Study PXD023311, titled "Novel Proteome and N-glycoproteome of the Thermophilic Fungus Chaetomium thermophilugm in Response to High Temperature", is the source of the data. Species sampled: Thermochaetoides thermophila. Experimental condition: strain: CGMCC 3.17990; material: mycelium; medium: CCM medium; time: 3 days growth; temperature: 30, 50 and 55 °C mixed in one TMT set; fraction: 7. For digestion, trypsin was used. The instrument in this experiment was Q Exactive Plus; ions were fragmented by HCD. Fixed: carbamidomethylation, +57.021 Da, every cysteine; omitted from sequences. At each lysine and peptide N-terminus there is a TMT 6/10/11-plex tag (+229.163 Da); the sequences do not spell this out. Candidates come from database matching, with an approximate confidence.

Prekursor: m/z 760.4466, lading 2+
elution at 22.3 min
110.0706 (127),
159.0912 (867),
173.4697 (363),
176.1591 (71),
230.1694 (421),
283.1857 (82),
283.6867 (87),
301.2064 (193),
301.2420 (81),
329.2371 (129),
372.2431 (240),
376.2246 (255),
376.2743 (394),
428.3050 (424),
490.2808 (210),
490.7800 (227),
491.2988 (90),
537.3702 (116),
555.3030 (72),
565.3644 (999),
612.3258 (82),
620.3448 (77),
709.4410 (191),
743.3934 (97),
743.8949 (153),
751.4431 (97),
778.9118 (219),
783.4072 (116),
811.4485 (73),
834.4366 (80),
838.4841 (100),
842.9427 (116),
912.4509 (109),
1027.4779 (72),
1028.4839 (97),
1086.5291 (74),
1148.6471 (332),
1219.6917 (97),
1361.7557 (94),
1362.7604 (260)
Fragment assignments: y1 +K 376.2743; y4 +GYL 709.4410; y5 +E 838.4841; y8 +PNV 1148.6471; y9 +A 1219.6917; b1 +A 301.2064; b2 +A 372.2431; b6 811.4485; prec-H2O++ 751.4431; cleaved tag 230.1694
ID: AAPNVEGYLK
Confidence in the match: 99%
Lower-ranked matches: none close
Modifications: only the fixed ones
Backbone bonds with an ion: 5 of 9
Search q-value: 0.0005
Source protein: Glutathione S-transferase-like protein (CTHT_0020140, G0S391)
Species: Chaetomium thermophilum
Precursor neutral mass: 1518.879 Da
Order taken from the database: P3-V5, G7-L9